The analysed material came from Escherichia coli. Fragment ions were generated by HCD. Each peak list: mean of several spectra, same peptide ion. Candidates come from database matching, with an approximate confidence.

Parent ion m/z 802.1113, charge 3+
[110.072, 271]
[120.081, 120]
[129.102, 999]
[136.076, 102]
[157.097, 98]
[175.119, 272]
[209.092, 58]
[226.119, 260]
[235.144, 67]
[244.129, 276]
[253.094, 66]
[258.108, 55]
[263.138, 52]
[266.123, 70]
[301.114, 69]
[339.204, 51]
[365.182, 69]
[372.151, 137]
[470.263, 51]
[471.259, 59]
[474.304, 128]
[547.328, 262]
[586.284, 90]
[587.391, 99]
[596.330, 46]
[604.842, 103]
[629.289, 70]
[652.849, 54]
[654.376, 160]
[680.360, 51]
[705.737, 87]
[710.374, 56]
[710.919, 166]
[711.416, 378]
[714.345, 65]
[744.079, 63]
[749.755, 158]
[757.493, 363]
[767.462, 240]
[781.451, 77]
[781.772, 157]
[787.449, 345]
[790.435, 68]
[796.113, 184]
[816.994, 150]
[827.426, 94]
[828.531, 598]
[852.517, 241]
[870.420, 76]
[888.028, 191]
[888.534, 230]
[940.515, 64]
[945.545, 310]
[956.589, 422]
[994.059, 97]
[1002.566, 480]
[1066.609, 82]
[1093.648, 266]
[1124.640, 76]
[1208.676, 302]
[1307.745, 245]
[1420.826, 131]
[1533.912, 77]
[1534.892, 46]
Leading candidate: LD[Carboxy]KNDAAVLLVDHQAGLLSLVR (confident)
Mods: carboxylation on D2
Molecular formula: C105H178N30O34
Calculated monoisotopic mass: 2403.3122 Da
Matched intensity: 64%
Protein match: Probable hydrolase YcaC (ycaC, P21367)
Position in protein: 8-29
Species: Escherichia coli
Assignments:
ion	m/z
y8	828.531
y19^2+	1002.566
y9	956.589
y20^3+	711.416
y7	757.493
y18^2+	945.545
y11	1208.676
y1	175.119
imm. H	110.072
y10	1093.648
y10^2+	547.328
y12	1307.745
y16^2+	852.517
y14^2+	767.462
y17^2+ iso1	888.534
y17^2+	888.028
parent-H2O^3+	796.113
y13^2+	710.919
y12^2+	654.376
y15^2+	816.994
NDAA internal	372.151
y13	1420.826
y4	474.304
y11^2+	604.842
y5	587.391
y19-NH3^2+	994.059
y20^2+	1066.609
y14	1533.912
HQ internal	266.123
NDA internal	301.114
DH internal	253.094
DAA internal	258.108
y11-NH3^2+	596.330
y14 iso1	1534.892